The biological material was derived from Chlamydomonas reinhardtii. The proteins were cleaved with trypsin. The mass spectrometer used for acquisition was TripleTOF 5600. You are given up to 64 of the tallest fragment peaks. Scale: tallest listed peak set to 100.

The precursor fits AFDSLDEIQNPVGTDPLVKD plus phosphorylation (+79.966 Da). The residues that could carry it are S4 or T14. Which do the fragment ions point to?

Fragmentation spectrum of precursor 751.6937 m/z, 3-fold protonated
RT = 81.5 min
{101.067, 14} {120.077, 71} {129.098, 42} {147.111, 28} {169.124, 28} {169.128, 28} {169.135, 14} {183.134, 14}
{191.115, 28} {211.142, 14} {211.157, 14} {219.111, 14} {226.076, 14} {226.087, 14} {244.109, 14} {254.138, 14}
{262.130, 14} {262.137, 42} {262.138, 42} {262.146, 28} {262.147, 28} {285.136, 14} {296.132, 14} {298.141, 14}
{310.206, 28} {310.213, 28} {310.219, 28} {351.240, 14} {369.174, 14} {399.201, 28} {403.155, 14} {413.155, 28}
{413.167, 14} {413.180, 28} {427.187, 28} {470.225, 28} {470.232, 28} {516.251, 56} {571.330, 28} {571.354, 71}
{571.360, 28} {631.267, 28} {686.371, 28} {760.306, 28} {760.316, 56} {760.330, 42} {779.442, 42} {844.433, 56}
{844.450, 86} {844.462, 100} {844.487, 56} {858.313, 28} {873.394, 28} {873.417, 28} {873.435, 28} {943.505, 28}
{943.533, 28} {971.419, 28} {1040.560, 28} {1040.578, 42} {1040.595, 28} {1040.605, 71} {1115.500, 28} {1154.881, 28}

S4 fits y8 at 844.433, y9 at 943.505 and y10 at 1040.560; the alternative, T14, fails to. It sits on S4: AFDS(+79.97)LDEIQNPVGTDPLVKD.

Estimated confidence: near certain
Matched peaks: 571.354 is y5; 516.251 is b5-H3PO4; 760.316 is b7-H3PO4; 844.433 is y8; 262.138 is y2; 191.115 is a2; 310.213 is internal-PLV; 470.225 is internal-PVGTD; 631.267 is b6-H3PO4; 686.371 is y6; 873.394 is b8-H3PO4; 943.505 is y9; 1040.560 is y10; 1115.500 is b10-H3PO4; 219.111 is b2; 403.155 is b4-H3PO4